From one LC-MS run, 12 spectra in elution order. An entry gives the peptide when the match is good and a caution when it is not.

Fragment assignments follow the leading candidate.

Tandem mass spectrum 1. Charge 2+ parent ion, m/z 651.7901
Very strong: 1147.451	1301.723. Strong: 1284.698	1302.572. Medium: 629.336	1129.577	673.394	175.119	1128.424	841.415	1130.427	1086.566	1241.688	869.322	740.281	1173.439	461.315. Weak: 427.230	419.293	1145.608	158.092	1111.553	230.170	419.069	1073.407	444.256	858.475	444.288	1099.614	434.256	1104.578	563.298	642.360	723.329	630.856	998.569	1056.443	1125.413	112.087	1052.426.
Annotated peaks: 175.119 y1, 740.281 y6, 869.322 y7, 434.256 b1, 563.298 b2, 723.329 b3, 158.092 y1-NH3, 1302.572 parent, 112.087 imm R-NH3
Peptide matches:
  [+304.2071]-EEC[+57.0215]C[+57.0215]STGR, 90%
Formula: C43[13C]7H84N14[15N]2O20S2; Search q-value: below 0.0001; From protein: Follistatin (Fst, P47931)

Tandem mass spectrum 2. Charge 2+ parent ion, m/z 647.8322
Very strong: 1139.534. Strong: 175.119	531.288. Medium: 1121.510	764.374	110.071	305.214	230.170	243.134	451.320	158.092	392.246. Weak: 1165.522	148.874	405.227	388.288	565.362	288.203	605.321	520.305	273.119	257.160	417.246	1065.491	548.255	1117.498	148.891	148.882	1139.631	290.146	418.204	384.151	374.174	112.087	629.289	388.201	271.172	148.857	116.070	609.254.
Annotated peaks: 175.119 y1, 288.203 y2, 417.246 y3, 531.288 y4, 392.246 b1, 520.305 b2, 764.374 b4, 158.092 y1-NH3, 629.289 y5-NH3, 112.087 imm R-NH3, 305.214 whole tag
Peptide matches:
  [+304.2071]-SQEDNELR, 45%
  [+304.2071]-SQENDELR, 30%

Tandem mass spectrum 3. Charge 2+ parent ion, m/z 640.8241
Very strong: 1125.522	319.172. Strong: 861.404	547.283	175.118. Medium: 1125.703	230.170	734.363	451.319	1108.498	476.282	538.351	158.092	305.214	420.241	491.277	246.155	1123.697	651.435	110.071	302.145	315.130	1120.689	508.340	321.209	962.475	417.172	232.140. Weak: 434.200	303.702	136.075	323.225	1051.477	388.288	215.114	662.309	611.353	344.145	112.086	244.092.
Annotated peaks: 175.118 y1, 232.140 y2, 319.172 y3, 434.200 y4, 547.283 y5, 662.309 y6, 861.404 y8, 420.241 b1, 491.277 b2, 734.363 b4, 962.475 b6, 158.092 y1-NH3, 215.114 y2-NH3, 302.145 y3-NH3, 417.172 y4-NH3, 244.092 int. QD, 315.130 int. AQD, 344.145 int. DLD, 112.086 imm R-NH3, 305.214 whole tag
Peptide matches:
  [+304.2071]-DAQDLDSGR, 99%
Formula: C45[13C]7H86N14[15N]2O21; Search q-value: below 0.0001; From protein: RUN and FYVE domain-containing protein 1 (Rufy1, Q8BIJ7)

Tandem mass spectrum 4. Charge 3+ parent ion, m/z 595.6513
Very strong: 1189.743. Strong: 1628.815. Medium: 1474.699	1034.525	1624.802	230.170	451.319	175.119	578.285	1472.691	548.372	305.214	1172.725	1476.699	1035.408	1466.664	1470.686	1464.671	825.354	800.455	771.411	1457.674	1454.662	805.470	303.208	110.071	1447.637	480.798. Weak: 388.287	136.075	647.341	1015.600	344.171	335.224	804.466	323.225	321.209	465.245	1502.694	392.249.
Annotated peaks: 451.319 y1, 548.372 y2, 480.798 y6++, 465.245 b1, 825.354 b4, 305.214 whole tag
Peptide matches:
  [+304.2071]-C[+57.0215]NMDQAGRPK[+304.2071], 90%
Formula: C61[13C]14H127N19[15N]4O22S2; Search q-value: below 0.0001; From protein: DNA replication licensing factor MCM5 (Mcm5, P49718)

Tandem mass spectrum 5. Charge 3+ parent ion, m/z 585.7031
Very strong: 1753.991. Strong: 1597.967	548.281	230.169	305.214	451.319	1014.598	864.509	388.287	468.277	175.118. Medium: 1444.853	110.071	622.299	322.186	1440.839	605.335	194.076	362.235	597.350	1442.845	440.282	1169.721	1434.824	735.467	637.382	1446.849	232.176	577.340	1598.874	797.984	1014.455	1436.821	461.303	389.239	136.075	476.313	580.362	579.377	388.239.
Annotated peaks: 451.319 y1, 579.377 y2, 864.509 y5, 362.235 b1, 580.362 b6-NH3++, 305.214 whole tag
Peptide matches:
  [+304.2071]-GPK[+304.2071]PSTQK[+304.2071], 90%
Formula: C60[13C]21H138N14[15N]6O21; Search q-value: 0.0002; From protein: SWI/SNF-related matrix-associated actin-dependent regulator of chromatin subfamily A member 5 (Smarca5, Q91ZW3)

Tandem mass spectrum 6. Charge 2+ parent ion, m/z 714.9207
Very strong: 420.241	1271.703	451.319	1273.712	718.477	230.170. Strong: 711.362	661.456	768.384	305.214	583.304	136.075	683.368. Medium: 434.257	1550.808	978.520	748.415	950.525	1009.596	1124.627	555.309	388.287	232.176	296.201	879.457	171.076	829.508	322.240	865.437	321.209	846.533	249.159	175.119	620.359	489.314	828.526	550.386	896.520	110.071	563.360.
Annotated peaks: 451.319 y1, 661.456 y3, 718.477 y4, 846.533 y5, 1009.596 y6, 420.241 b1, 583.304 b2, 711.362 b3, 768.384 b4, 865.437 b5, 978.520 b6, 829.508 y5-NH3, 555.309 a2, 683.368 a3, 950.525 a6, 136.075 imm Y, 305.214 whole tag
Peptide matches:
  [+304.2071]-DYQGPLK[+304.2071], 99%
Formula: C53[13C]14H107N11[15N]4O18; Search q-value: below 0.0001; From protein: ATP-citrate synthase (Acly, Q91V92)

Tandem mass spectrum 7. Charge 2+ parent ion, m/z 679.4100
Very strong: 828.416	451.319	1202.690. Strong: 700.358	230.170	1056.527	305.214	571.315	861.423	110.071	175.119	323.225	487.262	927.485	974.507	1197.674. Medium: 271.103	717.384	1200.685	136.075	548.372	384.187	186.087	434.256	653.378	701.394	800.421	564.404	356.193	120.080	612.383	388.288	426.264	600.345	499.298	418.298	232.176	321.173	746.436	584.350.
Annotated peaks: 175.119 y1, 499.298 y5, 612.383 y6, 418.298 b1, 746.436 b4, 305.214 whole tag
Peptide matches:
  [+304.2071]-LQAELPVGAR, 90%
Formula: C54[13C]7H105N15[15N]2O17; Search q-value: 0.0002; From protein: Adenine nucleotide translocase lysine N-methyltransferase (Antkmt, Q501J2)
Probably co-isolated: [+304.2071]-EHEQVEVLLSDK[+304.2071] (3+), giving 451.319 y1, 571.315 b2, 653.378 y3, 700.358 b3, 828.416 b4, 927.485 b5, 1056.527 b6

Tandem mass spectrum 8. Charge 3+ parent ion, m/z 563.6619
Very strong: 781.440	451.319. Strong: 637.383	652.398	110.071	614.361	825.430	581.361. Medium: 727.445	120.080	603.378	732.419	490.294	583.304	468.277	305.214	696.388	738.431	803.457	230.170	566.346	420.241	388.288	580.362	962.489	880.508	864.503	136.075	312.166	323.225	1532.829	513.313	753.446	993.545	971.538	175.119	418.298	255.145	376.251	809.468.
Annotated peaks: 451.319 y1, 580.362 y2, 637.383 y3, 738.431 y4, 809.468 y5, 468.277 b1, 581.361 b2, 652.398 b3, 781.440 b4, 880.508 b5, 753.446 a4, 136.075 imm Y, 305.214 whole tag
Peptide matches:
  [+304.2071]-YLAEVATGEK[+304.2071], 99%
Formula: C64[13C]14H127N13[15N]4O23; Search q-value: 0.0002; From protein: 14-3-3 protein gamma (Ywhag, P61982)

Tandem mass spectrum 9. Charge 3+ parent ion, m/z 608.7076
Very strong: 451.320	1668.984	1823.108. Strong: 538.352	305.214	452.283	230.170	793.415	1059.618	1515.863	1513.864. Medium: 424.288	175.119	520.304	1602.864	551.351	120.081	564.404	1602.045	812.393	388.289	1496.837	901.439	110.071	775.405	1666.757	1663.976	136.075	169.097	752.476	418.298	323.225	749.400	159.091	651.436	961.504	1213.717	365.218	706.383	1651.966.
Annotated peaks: 175.119 y1, 538.352 y6++, 749.400 b4, 305.214 whole tag
Peptide matches:
  [+304.2071]-SDLEIELLK[+304.2071]R, 55%
  [+304.2071]-IANLQESLLSK[+304.2071], 15%
Probably co-isolated: [+304.2071]-SQWSPALTISK[+304.2071] (3+), giving 451.320 y1, 520.304 b2, 651.436 y3, 706.383 b3, 793.415 b4, 961.504 b6

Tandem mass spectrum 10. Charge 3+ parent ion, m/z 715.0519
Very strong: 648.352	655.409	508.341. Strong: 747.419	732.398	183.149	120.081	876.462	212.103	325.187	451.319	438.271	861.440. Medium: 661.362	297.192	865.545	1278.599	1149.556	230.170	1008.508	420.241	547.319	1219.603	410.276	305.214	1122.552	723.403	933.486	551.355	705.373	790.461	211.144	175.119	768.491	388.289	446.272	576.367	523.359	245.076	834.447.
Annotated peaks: 451.319 y1, 508.341 y2, 655.409 y3, 768.491 y4, 865.545 y5, 420.241 b1, 648.352 b3, 747.419 b4, 876.462 b5, 933.486 b6, 1149.556 b8, 1278.599 b9, 183.149 int. PI-CO, 211.144 int. PI, 245.076 int. DE, 120.081 imm F, 305.214 whole tag
Peptide matches:
  [+304.2071]-DLDVEGTDEPIFGK[+304.2071], 99%
Formula: C83[13C]14H153N17[15N]4O32; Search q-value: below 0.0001

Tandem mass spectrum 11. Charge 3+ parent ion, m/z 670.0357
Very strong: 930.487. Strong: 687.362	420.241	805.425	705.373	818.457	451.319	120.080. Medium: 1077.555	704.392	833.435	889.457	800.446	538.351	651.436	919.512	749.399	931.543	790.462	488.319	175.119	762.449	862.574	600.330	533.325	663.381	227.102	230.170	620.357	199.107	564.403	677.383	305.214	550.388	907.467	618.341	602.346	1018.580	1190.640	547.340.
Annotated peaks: 175.119 y1, 488.319 y4, 704.392 y6, 833.435 y7, 930.487 y8, 1077.555 y9, 1190.640 y10, 420.241 b1, 618.341 b3, 705.373 b4, 818.457 b5, 931.543 b6, 600.330 b3-H2O, 687.362 b4-H2O, 800.446 b5-H2O, 677.383 a4, 790.462 a5, 199.107 int. PT, 227.102 int. PE, 120.080 imm F, 305.214 whole tag
Peptide matches:
  [+304.2071]-DPTSLLFPESELSIR, 99%
Formula: C84[13C]7H147N19[15N]2O29; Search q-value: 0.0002; From protein: Zinc transporter ZIP11 (Slc39a11, Q8BWY7)

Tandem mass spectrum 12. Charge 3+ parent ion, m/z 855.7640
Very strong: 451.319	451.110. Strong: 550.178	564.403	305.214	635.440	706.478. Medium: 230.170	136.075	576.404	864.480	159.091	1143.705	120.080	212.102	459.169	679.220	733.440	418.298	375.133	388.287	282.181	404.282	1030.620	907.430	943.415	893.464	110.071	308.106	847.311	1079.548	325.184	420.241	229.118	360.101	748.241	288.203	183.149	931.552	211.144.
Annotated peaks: 288.203 y2, 907.430 y7, 420.241 b1, 943.415 b5, 120.080 imm F, 136.075 imm Y, 305.214 whole tag
Peptide matches:
  [+304.2071]-DAYEC[+57.0215]LVYVQLPFMEDLR, 60%
  [+304.2071]-IVDTC[+57.0215]EQM[+15.9949]QSEEETIK[+304.2071] selected as M+1, 20%

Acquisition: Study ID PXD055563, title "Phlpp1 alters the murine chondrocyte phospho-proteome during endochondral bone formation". Origin (species): Mus musculus. Digestion of the proteins employed trypsin. Instrument of acquisition: Orbitrap Fusion Lumos.